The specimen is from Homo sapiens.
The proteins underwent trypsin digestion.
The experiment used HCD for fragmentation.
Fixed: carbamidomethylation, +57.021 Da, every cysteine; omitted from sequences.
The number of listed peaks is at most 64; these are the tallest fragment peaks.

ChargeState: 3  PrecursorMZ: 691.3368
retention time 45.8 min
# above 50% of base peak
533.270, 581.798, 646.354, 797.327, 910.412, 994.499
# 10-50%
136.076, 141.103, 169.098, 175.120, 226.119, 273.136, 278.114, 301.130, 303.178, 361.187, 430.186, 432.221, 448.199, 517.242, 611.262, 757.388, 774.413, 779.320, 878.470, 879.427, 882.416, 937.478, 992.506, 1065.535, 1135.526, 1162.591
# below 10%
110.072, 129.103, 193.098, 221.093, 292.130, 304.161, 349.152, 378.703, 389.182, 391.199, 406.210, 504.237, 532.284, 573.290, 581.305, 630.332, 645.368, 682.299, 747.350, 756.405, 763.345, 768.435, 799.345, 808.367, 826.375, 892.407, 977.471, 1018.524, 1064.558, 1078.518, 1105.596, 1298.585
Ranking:
1) HYFYADLPAGYQITQ[+0.9840]QR, 70%
2) HYFYADLPAGYQITQQ[+0.9840]R, 25%
The site of the modification is ambiguous.
Taxon: Homo sapiens; Precursor neutral mass: 2070.989 Da
Marked peaks (best match): {"910.41": "b7+", "797.33": "b6+", "646.35": "y5+", "994.50": "y8+", "533.27": "y4+", "581.80": "y10++", "136.08": "Imm-Y", "774.41": "y6+", "1065.54": "y9+", "1162.59": "y10+", "301.13": "b2+", "226.12": "int(PAG)", "937.48": "y7+", "882.42": "a7+", "169.10": "int(PA)", "1135.53": "b10+", "141.10": "int(PA-CO)", "432.22": "y3+", "448.20": "b3+", "517.24": "int(PAGYQ)", "175.12": "y1+", "430.19": "b3-H2O+", "303.18": "y2+", "273.14": "a2+", "611.26": "b4+", "779.32": "b6-H2O+", "757.39": "y6-NH3+", "193.10": "int(GY-CO)", "378.70": "y6-H2O++", "110.07": "Imm-H", "682.30": "b5+", "292.13": "int(YQ)", "892.41": "b7-H2O+", "389.18": "int(PAGY)", "1298.59": "b11+", "977.47": "y8-NH3+", "504.24": "b8++", "573.29": "y10-NH3++", "756.41": "y6-H2O+", "221.09": "int(GY)", "349.15": "int(GYQ)"}